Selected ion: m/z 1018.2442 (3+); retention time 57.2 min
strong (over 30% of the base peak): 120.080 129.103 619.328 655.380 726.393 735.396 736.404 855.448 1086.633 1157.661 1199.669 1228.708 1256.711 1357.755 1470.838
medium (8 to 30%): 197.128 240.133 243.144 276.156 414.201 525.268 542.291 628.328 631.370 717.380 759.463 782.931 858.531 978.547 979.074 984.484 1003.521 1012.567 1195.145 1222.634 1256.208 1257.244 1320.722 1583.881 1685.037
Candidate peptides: {"ADINKIAEELGTLTILEAADLVKLLEEK": 0.99}
Explained intensity: 77%
Cleavages seen: 17 of 27
Neutral mass: 3051.711 Da
Residues whose order the peaks leave open: A1-N4, A7-E8, G11-T12, L13-T14, D20-L21, L24-E26, E27-K28
Peak identities:
129.103	y1-H2O
243.144	NK internal
276.156	y2
414.201	b4
525.268	b5-NH3
542.291	b5
619.328	b12-H2O++
628.328	b12++
631.370	y5
655.380	b6
726.393	b14-H2O++
735.396	b14++
759.463	y6
782.931	b15-H2O++
855.448	b8
858.531	y7
978.547	y18++
984.484	b9
1012.567	parent-NH3+++
1086.633	y9
1157.661	y10
1199.669	y22++
1228.708	y11
1256.208	y23++
1256.711	y23++ M+1
1357.755	y12
1470.838	y13

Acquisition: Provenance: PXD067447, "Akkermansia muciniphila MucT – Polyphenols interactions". Origin (species): Akkermansia muciniphila ATCC BAA-835. The sample: strain: MucT (ATCC BAA-835); material: cells; medium: basal medium; treatment: vehicle control; time: 21 h. enzyme=trypsin. Measured on Orbitrap Exploris 480 (HCD).